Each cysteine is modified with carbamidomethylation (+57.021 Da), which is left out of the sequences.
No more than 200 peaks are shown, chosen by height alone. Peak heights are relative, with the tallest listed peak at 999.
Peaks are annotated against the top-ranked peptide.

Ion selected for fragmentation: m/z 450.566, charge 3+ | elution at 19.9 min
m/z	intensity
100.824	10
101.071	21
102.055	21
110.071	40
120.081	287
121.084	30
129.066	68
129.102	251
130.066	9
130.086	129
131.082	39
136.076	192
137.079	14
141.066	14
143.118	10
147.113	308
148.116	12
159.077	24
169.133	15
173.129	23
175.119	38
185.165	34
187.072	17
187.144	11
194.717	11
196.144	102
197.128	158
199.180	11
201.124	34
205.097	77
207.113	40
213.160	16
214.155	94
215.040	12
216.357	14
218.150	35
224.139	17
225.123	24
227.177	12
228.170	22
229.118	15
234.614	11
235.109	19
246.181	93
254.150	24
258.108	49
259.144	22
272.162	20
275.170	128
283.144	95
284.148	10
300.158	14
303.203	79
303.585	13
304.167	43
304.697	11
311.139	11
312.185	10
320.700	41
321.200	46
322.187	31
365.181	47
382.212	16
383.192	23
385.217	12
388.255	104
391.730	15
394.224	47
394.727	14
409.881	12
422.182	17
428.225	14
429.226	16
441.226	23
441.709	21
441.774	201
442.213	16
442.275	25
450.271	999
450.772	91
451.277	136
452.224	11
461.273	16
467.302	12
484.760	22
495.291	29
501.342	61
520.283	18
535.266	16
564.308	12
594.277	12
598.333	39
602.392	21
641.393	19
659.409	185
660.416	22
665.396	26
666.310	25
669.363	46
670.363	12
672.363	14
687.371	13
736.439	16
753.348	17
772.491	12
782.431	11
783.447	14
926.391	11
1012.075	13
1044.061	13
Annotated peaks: y1+ +K at 147.113, y2+ +A at 218.150, y3+ +G at 275.170, y5+ +SV at 461.273, y6+ +H at 598.333, y7+ +A at 669.363, y8++ +I at 391.730, y10++ +GE at 484.760, y11++ +A at 520.283, b2+ +FY at 311.139, y1-H2O+ at 129.102, y1-NH3+ at 130.086, y2-NH3+ at 201.124, a2+ at 283.144, internal-AGE at 258.108, internal-GEI at 300.158, internal-IAH at 322.187, imm. E at 102.055, imm. H at 110.071, imm. F at 120.081, imm. Y at 136.076, imm. F iso1 at 121.084, imm. Y iso1 at 137.079, y1+ iso1 at 148.116, a2+ iso1 at 284.148, y7+ iso1 at 670.363
Top candidate: FYAGEIAHSVGAK (confident, 99%)
Matched intensity: 33%
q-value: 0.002
Source protein: 60S ribosomal protein L32 (H312_01300, A0A059F2R9)
Position in protein: 91-103
Taxon: Anncaliia algerae
Observed mass: 1348.676 Da
Order not fixed by the main ion series: F1-Y2, G4-E5, S9-V10

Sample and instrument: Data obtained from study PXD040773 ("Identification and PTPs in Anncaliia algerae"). The sample was obtained from Anncaliia algerae. Recorded for this sample: material: purified polar tubes from germinated spores; extract: 2.5% SDS extract. Digest: trypsin. Tandem mass spectra were obtained on Q Exactive HF by means of HCD fragmentation.